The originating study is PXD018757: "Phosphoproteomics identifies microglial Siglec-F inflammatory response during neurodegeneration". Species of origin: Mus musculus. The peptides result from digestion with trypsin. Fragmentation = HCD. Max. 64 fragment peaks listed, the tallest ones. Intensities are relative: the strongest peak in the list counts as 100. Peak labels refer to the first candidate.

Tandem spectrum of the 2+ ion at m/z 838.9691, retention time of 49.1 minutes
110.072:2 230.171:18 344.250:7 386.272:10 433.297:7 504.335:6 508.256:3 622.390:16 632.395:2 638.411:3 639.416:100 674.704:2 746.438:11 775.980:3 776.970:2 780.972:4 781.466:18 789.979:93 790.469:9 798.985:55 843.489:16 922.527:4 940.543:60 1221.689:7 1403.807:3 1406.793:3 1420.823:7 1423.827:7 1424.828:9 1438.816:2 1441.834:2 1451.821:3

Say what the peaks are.
intact tag at 230.17, b1 at 386.27, y2 at 433.30, y3 at 504.34, y5 at 632.40, b4-98 at 639.42, y7 at 746.44, prec-98^2+ at 789.98, y8 at 843.49, y9 at 940.54

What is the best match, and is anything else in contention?
(tmt)-RLGT(ph)PPGGGAAGK(tmt)
ID confidence: 0.99

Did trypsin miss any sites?
Missed cleavage count: 1; located after R1.